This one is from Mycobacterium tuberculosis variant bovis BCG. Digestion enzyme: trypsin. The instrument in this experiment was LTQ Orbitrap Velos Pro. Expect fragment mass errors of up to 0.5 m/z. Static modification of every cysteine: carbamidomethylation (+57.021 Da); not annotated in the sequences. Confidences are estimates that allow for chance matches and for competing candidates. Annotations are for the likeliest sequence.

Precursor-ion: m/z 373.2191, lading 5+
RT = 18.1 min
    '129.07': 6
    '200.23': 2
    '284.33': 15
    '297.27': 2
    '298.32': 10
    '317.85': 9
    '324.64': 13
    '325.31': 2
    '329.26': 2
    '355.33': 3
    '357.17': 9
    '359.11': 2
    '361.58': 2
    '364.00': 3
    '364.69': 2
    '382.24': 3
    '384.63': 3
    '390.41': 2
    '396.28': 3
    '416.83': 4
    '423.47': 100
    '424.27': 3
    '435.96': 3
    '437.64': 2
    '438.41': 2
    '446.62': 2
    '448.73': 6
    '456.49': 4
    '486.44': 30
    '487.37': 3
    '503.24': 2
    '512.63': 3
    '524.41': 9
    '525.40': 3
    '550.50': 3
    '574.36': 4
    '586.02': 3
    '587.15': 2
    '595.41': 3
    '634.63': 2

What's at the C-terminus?
R, arginine.

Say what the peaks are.
m/z 486.44: y8²⁺
m/z 550.50: y9²⁺ +K
m/z 586.02: y10²⁺ +A
m/z 423.47: y11³⁺ +P
m/z 200.23: b2 +AK
m/z 595.41: b6
m/z 298.32: b6²⁺
m/z 382.24: b8²⁺ +PA

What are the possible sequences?
1. AKKPAVPAKPDRDEALR (prob. 99%)

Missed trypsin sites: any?
Yes, 2: after K2 and R12.

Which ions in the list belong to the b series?
b2, b6 and b8.